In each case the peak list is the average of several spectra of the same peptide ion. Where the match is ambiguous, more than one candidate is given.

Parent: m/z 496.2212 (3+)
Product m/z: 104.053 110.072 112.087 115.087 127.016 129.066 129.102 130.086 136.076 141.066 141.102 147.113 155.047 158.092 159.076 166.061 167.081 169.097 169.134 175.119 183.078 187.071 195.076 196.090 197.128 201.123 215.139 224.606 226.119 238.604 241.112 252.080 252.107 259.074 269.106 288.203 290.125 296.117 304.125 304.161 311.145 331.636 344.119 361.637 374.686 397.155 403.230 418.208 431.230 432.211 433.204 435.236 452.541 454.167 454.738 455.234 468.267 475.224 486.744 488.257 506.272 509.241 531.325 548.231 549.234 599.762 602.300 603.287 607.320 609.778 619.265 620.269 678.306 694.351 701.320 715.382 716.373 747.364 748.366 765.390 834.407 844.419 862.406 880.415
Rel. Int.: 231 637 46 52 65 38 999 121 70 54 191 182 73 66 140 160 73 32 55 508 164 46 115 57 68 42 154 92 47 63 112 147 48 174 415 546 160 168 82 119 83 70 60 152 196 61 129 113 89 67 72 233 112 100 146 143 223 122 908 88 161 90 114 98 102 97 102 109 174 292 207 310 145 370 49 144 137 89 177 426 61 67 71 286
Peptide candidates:
  MHGGSHN[Deamidated]ASTAPYR (near certain, 99%)
Modified residues: deamidation on N7; Elemental formula: C61H91N21O21S; Calculated mass: 1485.6419 Da; From protein: Protease 3 (ptrA, P05458); Protein's organism: Escherichia coli; Residues whose order the peaks leave open: G3-S5, P12-Y13
Fragment matches:
m/z 104.053: immonium M
m/z 110.072: immonium H
m/z 112.087: immonium R-NH3
m/z 136.076: immonium Y
m/z 141.066: internal AS-H2O
m/z 141.102: internal AP-CO
m/z 158.092: y1-NH3
m/z 159.076: internal AS
m/z 169.097: internal AP
m/z 175.119: y1
m/z 187.071: internal N[Deamidated]A
m/z 241.112: a2
m/z 252.107: internal HGG
m/z 269.106: b2
m/z 304.125: b6(2+)
m/z 304.161: y5(2+)
m/z 361.637: b7(2+)
m/z 374.686: y7-NH3(2+)
m/z 397.155: b8(2+)
m/z 418.208: y3-NH3
m/z 433.204: internal TAPY
m/z 435.236: y3
m/z 452.541: y13(3+)
m/z 488.257: y4-H2O
m/z 506.272: y4
m/z 509.241: y9(2+)
m/z 607.320: y5
m/z 609.778: y12(2+)
m/z 678.306: y13(2+)
m/z 694.351: y6
m/z 748.366: y7-NH3
m/z 765.390: y7
m/z 862.406: y8-H2O
m/z 880.415: y8

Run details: Taxon: Escherichia coli. Tandem mass spectra were obtained by HCD.